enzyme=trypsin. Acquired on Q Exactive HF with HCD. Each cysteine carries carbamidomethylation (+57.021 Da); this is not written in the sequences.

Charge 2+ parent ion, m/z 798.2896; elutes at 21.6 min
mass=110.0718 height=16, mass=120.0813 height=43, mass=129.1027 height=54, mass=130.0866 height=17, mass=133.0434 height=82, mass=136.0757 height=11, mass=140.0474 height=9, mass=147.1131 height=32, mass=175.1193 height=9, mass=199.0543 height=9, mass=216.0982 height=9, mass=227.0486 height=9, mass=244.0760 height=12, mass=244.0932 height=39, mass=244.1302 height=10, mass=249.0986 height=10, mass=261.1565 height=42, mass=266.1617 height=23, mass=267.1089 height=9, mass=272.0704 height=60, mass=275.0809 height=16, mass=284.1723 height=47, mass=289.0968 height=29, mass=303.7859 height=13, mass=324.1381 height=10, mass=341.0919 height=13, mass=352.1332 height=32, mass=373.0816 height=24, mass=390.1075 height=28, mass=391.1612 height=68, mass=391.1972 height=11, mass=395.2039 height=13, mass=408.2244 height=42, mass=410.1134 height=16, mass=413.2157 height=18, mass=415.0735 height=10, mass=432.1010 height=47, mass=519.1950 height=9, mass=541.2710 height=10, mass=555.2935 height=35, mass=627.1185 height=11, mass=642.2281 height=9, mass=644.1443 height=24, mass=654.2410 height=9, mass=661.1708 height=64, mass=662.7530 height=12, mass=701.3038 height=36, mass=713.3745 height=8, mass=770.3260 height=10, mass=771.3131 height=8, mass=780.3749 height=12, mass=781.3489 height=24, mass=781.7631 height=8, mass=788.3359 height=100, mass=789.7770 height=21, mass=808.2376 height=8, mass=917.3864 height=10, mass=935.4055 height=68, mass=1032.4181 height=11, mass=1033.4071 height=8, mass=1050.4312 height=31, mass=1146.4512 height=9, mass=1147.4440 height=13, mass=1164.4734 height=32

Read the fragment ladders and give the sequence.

Precursor m/z 798.2896 at 2+ works out to 1594.565 Da neutral mass.

We read the y series from the C-terminus, starting from water plus a proton (19.018):
y1 147.1131: +128.0953 = K
y2 284.1723: +137.0592 = H
y3 413.2157: +129.0434 = E
y4 541.2710: +128.0553 = Q
y5 701.3038: +160.0328 = C(+57.02)
y6 788.3359: +87.0321 = S
y7 935.4055: +147.0696 = F
y8 1050.4312: +115.0257 = D
y9 1164.4734: +114.0422 = N
What remains between the final y ion and the whole peptide (MH+)? 431.10 = unidentified residues

Starting from a proton (1.007), the b series reads from the N-terminus:
b(n) 272.0704: +271.0631 = unidentified residues
b(n) 432.1010: +160.0306 = C(+57.02)
b(n) 661.1708: +229.0698 = perhaps D + N (order unknown)
b(n) 808.2376: +147.0668 = F

These singly charged ions give only part of the sequence: [271.0631]CNDFSCQEHK.

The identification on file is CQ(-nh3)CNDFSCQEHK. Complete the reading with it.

271.0631: C(cam)Q(-nh3), 271.063 by calculation
Total: 1594.560 Da calculated, 1594.565 Da from the precursor.

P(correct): 85%
Fragment matches:
788.3359  y6
133.0434  a1
935.4055  y7
661.1708  b5
272.0704  b2
129.1027  y1-H2O
284.1723  y2
432.1010  b3
120.0813  imm. F
701.3038  y5
1164.4734  y9
147.1131  y1
1050.4312  y8
289.0968  internal-CQ
390.1075  internal-CND
644.1443  b5-NH3
266.1617  y2-H2O
789.7770  precursor-NH3^2+
413.2157  y3
130.0866  y1-NH3
110.0718  imm. H
275.0809  internal-CN
395.2039  y3-H2O
1147.4440  y9-NH3
662.7530  y10^2+
244.0760  a2
1032.4181  y8-H2O
415.0735  b3-NH3
770.3260  y6-H2O
249.0986  internal-EH-H2O
541.2710  y4
917.3864  y7-H2O
267.1089  internal-EH
654.2410  y10-NH3^2+
1033.4071  y8-NH3
808.2376  b6
771.3131  y6-NH3